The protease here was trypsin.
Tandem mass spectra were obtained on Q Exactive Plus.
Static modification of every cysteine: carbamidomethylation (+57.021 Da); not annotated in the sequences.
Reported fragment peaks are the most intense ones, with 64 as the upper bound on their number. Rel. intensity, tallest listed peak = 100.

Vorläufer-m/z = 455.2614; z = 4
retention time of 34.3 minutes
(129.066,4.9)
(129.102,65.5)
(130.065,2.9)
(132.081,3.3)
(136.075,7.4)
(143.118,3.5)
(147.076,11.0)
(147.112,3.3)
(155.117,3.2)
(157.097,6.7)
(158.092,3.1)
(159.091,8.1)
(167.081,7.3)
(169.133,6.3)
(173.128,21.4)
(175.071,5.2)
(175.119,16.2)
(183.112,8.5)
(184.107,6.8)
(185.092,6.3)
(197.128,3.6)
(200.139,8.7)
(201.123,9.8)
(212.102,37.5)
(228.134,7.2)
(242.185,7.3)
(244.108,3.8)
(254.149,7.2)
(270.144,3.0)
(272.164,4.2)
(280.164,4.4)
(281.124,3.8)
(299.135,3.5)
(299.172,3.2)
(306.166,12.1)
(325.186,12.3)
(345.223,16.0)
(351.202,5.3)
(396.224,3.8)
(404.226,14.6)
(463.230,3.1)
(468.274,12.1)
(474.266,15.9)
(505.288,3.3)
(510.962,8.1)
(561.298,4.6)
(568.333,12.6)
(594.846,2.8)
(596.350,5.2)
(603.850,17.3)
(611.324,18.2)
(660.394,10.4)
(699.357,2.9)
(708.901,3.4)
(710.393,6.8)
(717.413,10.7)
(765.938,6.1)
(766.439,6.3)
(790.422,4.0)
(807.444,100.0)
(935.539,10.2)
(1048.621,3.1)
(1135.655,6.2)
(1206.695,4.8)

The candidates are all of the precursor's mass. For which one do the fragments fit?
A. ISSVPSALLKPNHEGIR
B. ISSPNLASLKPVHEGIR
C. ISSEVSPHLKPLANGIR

Option B. Matched ions (b and y): 8 for A, 20 for B and 5 for C.

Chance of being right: 0.99
Peak annotations: {"y1+": 175.12, "y3+": 345.22, "y4+": 474.27, "y5+": 611.32, "y5++": 306.17, "y6+": 710.39, "y7+": 807.44, "y7++": 404.23, "y8+": 935.54, "y8++": 468.27, "y9+": 1048.62, "y10+": 1135.66, "y10++": 568.33, "y11+": 1206.70, "y11++": 603.85, "y12++": 660.39, "y13++": 717.41, "y14++": 765.94, "y14+++": 510.96, "b2+": 201.12, "y1-NH3+": 158.09, "y7-NH3+": 790.42, "y11-H2O++": 594.85, "y13-NH3++": 708.90, "b2-H2O+": 183.11, "b3-H2O+": 270.14, "a2+": 173.13, "int. SS-CO": 147.08, "int. SP-CO": 157.10, "int. SP-H2O": 167.08, "int. PV-CO": 169.13, "int. SS": 175.07, "int. PN-CO": 184.11, "int. SP": 185.09, "int. PV": 197.13, "int. NL-CO": 200.14, "int. PN": 212.10, "int. NL": 228.13, "int. LK": 242.19, "int. SPN-H2O": 281.12, "int. SPN": 299.14, "int. NLA": 299.17, "int. PNL": 325.19, "int. PNLA": 396.22, "int. PVHE": 463.23, "y14++ 13C": 766.44}